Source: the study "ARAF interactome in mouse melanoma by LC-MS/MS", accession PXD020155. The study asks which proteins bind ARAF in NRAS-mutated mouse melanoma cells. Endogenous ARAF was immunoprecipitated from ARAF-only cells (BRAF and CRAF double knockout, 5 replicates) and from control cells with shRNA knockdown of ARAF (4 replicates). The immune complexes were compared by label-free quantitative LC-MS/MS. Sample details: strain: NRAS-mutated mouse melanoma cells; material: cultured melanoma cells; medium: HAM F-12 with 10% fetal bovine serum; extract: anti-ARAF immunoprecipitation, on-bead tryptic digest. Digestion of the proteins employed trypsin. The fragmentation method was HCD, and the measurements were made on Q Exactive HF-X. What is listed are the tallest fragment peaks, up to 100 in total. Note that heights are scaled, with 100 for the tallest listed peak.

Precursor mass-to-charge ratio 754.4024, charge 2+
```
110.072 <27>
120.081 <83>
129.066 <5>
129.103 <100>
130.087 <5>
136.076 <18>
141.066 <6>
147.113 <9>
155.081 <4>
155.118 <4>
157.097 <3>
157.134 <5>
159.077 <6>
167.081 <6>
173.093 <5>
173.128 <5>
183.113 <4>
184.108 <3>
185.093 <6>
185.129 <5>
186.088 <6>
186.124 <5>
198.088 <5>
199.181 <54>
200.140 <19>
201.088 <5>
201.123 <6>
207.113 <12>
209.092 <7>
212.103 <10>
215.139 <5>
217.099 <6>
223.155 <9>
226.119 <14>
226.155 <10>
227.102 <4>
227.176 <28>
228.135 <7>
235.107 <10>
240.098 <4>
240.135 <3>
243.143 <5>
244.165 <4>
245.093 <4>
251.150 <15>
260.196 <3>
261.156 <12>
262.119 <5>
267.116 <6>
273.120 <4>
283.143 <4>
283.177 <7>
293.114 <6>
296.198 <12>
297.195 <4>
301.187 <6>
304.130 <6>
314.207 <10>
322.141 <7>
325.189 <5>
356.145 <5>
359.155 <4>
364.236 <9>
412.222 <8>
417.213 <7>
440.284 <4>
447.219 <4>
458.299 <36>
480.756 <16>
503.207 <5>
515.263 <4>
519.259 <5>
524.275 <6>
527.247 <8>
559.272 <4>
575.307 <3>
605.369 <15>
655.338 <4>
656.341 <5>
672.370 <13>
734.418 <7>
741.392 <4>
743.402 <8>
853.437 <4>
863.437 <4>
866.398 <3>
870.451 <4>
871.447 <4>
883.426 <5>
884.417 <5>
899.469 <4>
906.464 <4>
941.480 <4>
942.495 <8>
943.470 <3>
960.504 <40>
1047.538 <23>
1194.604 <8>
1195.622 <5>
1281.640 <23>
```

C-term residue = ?
Residue: lysine (K).

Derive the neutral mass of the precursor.
By the relation M = (m/z − 1.00728) × 2, M is 1506.790 Da.

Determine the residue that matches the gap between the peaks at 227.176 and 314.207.
The residue matching the gap of 87.031 is serine (S), residue mass 87.032.

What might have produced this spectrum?
LLSFSPEEFPTLK, secure

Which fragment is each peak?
{"immonium F": 120.081, "y1-H2O": 129.103, "y1-NH3": 130.087, "y1": 147.113, "int(SP-CO)": 157.097, "int(SP-H2O)": 167.081, "int(LS-CO)": 173.128, "int(LS-H2O)": 183.113, "int(SP)": 185.093, "a2": 199.181, "int(LS)": 201.123, "int(SF-CO)": 207.113, "int(PE-H2O)": 209.092, "int(TL)": 215.139, "int(SF-H2O)": 217.099, "int(PE)": 227.102, "b2": 227.176, "int(SF)": 235.107, "y2": 260.196, "b3-H2O": 296.198, "int(SFS-H2O)": 304.130, "b3": 314.207, "int(SFS)": 322.141, "int(PEE)": 356.145, "y4-H2O": 440.284, "y4": 458.299, "y8²⁺": 480.756, "y9-H2O²⁺": 515.263, "y9²⁺": 524.275, "y5": 605.369, "y6": 734.418, "y8-H2O": 942.495, "y8-NH3": 943.470, "y8": 960.504, "y9": 1047.538, "y10": 1194.604, "y11": 1281.640}

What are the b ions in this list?
b2 and b3.

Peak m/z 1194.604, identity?
At m/z 1194.604: y10, corresponding to the last 10 residues (FSPEEFPTLK), charge 1+.